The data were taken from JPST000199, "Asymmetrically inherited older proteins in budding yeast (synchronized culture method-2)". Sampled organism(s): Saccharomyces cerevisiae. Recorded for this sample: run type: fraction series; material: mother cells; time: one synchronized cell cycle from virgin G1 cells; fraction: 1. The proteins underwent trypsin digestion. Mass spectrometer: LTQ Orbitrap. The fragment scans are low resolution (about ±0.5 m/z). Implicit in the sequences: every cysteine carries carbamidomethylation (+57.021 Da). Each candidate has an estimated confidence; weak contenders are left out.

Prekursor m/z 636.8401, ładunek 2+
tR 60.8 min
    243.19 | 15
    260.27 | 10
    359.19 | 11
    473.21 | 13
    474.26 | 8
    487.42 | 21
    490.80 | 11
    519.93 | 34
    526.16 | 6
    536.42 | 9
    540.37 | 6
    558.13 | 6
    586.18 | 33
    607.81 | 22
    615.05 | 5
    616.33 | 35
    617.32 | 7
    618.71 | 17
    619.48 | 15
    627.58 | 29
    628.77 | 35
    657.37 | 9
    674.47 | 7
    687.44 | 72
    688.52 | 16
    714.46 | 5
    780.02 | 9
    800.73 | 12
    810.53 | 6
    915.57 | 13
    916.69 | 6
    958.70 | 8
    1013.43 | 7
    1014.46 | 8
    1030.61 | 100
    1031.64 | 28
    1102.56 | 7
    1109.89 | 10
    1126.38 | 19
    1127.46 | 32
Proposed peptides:
1. IEDDIAENIIK (almost certain)
Mods: none | Molecular formula: C55H93N13O21 | Monoisotopic mass: 1271.6609 Da | Explained intensity: 60% | Bonds covered: 7 of 10 | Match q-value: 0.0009 | From protein: GTPase-activating protein GYP2 (MDR1, P53258) | Residues the ladder does not order: I1-E2, N8-I9, I10-K11
Fragment ions:
y2: 260.27
y4: 487.42
y5: 616.33
y6: 687.44
y7: 800.73
y8: 915.57
y9: 1030.61
b2: 243.19
b4: 473.21
b5: 586.18
b6: 657.37
b9: 1013.43
prec-NH3++: 628.77
y5 isotope: 617.32
y6 isotope: 688.52
y8 isotope: 916.69
y9 isotope: 1031.64